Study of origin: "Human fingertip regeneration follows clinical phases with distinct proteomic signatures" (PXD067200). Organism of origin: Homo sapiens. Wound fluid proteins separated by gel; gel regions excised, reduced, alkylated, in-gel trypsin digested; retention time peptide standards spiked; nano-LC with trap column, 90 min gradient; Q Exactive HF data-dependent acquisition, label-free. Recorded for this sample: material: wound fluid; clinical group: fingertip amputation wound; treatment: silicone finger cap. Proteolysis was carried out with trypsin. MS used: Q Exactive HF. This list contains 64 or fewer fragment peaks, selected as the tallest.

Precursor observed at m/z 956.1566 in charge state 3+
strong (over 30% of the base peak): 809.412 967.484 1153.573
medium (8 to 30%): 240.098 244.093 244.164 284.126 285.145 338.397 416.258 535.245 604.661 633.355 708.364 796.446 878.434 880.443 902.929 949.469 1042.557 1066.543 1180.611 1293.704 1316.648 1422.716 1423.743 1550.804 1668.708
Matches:
1. (+42.01)-LELELRPTGEIEQYSVSATYELQR | favoured
Measured neutral mass: 2865.448 Da
Peak labels: 285.145 b2 | 416.258 y3 | 708.364 y5 | 796.446 b6 | 809.412 y6 | 880.443 y7 | 949.469 y8-H2O | 967.484 y8 | 1066.543 y9 | 1153.573 y10 | 1180.611 b10 | 1293.704 b11 | 1316.648 y11 | 1550.804 b13